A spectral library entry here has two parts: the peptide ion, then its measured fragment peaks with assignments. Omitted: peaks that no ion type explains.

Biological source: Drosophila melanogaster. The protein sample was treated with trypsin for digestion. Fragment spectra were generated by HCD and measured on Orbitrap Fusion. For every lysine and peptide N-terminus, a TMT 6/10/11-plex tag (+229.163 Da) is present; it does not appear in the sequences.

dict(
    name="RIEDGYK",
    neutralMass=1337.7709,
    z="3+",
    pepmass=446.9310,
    peakList=[
    (136.076,52,"imm Y"),
    (193.640,22,"b1^2+"),
    (230.171,50,"cleaved tag"),
    (270.174,4,"y2^2+"),
    (314.704,32,"b3^2+"),
    (372.218,77,"b4^2+"),
    (376.277,100,"y1"),
    (386.273,8,"b1"),
    (400.729,9,"b5^2+"),
    (482.262,4,"b6^2+"),
    (482.331,35,"b2-NH3"),
    (539.342,19,"y2"),
    (596.364,49,"y3"),
    (611.375,16,"b3-NH3"),
    (628.402,5,"b3"),
    (711.392,11,"y4"),
    (726.403,13,"b4-NH3"),
    (743.430,11,"b4"),
    (783.425,14,"b5-NH3"),
    (800.452,4,"b5"),
    (840.436,3,"y5"),
    (935.522,6,"a6"),
    (963.517,3,"b6")
]
)
Confidence in the match: confident, 99%

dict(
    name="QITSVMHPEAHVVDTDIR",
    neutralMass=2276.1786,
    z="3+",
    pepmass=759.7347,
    peakList=[
    (158.093,3,"y1-NH3"),
    (175.119,20,"y1"),
    (181.109,4,"AH-CO internal"),
    (199.108,4,"PE-CO internal"),
    (209.104,7,"AH internal"),
    (209.140,5,"HV-CO internal"),
    (227.103,8,"PE internal"),
    (230.170,18,"cleaved tag"),
    (235.119,4,"HP internal"),
    (237.135,6,"HV internal"),
    (271.177,6,"y2-NH3"),
    (288.203,100,"y2"),
    (298.140,7,"PEA internal"),
    (308.172,6,"AHV internal"),
    (330.234,6,"a1"),
    (338.146,3,"EAH internal"),
    (358.229,19,"b1"),
    (435.199,11,"HPEA internal"),
    (443.318,3,"a2"),
    (471.313,12,"b2"),
    (504.278,17,"y4"),
    (513.785,5,"b7^2+"),
    (534.268,9,"PEAHV internal"),
    (572.361,11,"b3"),
    (619.305,5,"y5"),
    (626.321,3,"y11^2+"),
    (626.831,8,"b9^2+"),
    (631.398,3,"a4"),
    (633.336,3,"PEAHVV internal"),
    (641.383,13,"b4-H2O"),
    (659.393,35,"b4"),
    (662.351,6,"b10^2+"),
    (662.852,7,"b10^2+ M+1"),
    (718.374,17,"y6"),
    (730.880,4,"b11^2+"),
    (731.382,6,"b11^2+ M+1"),
    (740.452,15,"b5-H2O"),
    (817.443,16,"y7"),
    (861.508,4,"a6"),
    (889.503,45,"b6"),
    (954.502,10,"y8"),
    (998.567,5,"a7"),
    (1025.539,10,"y9"),
    (1026.556,11,"b7"),
    (1154.581,4,"y10"),
    (1251.634,17,"y11"),
    (1252.638,18,"y11 M+1")
]
)
Confidence in the match: confident, 99%

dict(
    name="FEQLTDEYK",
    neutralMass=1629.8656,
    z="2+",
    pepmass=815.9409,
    peakList=[
    (136.076,3,"imm Y"),
    (230.170,100,"cleaved tag"),
    (349.244,12,"a1"),
    (376.276,33,"y1"),
    (377.239,19,"b1"),
    (478.286,11,"a2"),
    (506.281,29,"b2"),
    (539.339,20,"y2"),
    (606.345,10,"a3"),
    (634.340,35,"b3"),
    (650.372,6,"y3-H2O"),
    (668.382,28,"y3"),
    (719.429,7,"a4"),
    (747.424,16,"b4"),
    (783.409,19,"y4"),
    (848.472,6,"b5"),
    (884.457,18,"y5"),
    (963.499,30,"b6"),
    (997.541,10,"y6"),
    (1064.547,4,"a7"),
    (1092.541,13,"b7"),
    (1108.573,4,"y7-NH3"),
    (1125.600,5,"y7"),
    (1254.643,6,"y8"),
    (1255.608,3,"b8")
]
)
Confidence in the match: confident, 99%